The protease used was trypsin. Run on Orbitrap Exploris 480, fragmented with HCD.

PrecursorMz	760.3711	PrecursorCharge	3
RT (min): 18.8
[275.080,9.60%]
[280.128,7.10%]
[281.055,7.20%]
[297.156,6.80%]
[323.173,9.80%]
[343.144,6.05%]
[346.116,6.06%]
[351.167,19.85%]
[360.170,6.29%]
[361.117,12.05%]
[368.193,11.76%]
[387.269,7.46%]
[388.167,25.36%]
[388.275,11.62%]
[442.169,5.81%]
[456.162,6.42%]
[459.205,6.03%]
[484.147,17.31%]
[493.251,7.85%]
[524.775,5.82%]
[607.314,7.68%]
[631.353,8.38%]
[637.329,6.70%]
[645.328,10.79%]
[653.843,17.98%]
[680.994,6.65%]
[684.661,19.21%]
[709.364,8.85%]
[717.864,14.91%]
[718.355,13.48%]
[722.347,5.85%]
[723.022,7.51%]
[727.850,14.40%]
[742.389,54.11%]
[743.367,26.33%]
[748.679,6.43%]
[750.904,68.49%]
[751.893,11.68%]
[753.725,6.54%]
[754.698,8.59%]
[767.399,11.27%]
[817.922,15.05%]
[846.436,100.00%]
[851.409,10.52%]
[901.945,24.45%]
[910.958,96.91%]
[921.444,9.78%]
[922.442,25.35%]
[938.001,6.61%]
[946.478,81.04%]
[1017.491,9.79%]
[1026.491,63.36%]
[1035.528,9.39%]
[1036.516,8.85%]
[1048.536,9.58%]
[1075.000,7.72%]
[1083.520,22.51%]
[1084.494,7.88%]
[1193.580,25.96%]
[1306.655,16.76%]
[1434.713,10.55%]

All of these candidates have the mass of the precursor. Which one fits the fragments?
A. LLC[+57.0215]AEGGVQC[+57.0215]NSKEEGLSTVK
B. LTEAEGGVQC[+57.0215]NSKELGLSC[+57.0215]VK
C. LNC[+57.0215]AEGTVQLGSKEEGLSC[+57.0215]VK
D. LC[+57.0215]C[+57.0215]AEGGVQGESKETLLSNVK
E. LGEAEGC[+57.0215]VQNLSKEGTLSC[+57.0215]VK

Select C (LNC[+57.0215]AEGTVQLGSKEEGLSC[+57.0215]VK). Totals of matched b and y ions: 1 for A, 2 for B, 16 for C, 1 for D and 2 for E.

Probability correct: 99%
Assignments:
y16(2+) 846.436
y17(2+) 910.958
y18(2+) 946.478
y19(2+) 1026.491
y11 1193.580
b3 388.167
y17-H2O(2+) 901.945
y20(2+) 1083.520
y19(3+) 684.661
y12(2+) 653.843
y12 1306.655
y15(2+) 817.922
y13(2+) 717.864
internal C[+57.0215]AE 361.117
y14(2+) 767.399
y6-H2O 645.328
y13 1434.713
y6-H2O(2+) 323.173
y19-H2O(2+) 1017.491
y8 921.444
internal NC[+57.0215] 275.080
y13-NH3(2+) 709.364
precursor-NH3(3+) 754.698
y4 493.251
y20-NH3(2+) 1075.000
a3 360.170
internal NC[+57.0215]A 346.116
b4 459.205
b4-NH3 442.169